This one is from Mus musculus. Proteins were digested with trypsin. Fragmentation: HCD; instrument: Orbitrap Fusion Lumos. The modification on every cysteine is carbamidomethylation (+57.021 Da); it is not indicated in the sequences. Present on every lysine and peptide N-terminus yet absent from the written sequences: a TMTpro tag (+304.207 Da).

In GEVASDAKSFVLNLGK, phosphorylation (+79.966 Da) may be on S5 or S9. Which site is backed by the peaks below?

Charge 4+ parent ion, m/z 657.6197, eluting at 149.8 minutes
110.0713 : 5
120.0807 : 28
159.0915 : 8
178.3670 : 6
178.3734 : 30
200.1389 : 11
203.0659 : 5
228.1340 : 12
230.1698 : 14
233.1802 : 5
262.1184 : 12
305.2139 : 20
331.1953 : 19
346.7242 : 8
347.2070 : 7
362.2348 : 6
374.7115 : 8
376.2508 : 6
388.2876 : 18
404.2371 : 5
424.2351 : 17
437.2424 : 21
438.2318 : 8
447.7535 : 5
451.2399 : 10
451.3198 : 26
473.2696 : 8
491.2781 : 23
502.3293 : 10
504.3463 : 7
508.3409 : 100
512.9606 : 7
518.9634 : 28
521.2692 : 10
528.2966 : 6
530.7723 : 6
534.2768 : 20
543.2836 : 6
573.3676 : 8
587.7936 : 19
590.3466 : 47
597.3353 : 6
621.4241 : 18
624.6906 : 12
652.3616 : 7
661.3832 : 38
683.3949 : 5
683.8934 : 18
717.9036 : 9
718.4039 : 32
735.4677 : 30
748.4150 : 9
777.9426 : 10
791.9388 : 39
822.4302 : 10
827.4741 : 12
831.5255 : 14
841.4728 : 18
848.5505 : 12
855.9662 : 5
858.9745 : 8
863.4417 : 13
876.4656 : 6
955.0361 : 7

Fits S9, not S5: b8^2 at 683.8934, b5 at 748.4150 and b6 at 863.4417. The location is S9: GEVASDAKS[Phospho]FVLNLGK.

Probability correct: 99%
Explained peaks:
immonium F: 120.0807
LN-28 internal: 200.1389
SD internal: 203.0659
LN internal: 228.1340
cleaved tag: 305.2139
b1: 362.2348
y1: 451.3198
b2-18: 473.2696
b2: 491.2781
AK internal: 504.3463
y2: 508.3409
b3: 590.3466
y3: 621.4241
b4: 661.3832
b8^2: 683.8934
b9-98^2: 718.4039
y4: 735.4677
b5: 748.4150
b10-98^2: 791.9388
y5-17: 831.5255
b11-98^2: 841.4728
y5: 848.5505
b6: 863.4417
b13-98^2: 955.0361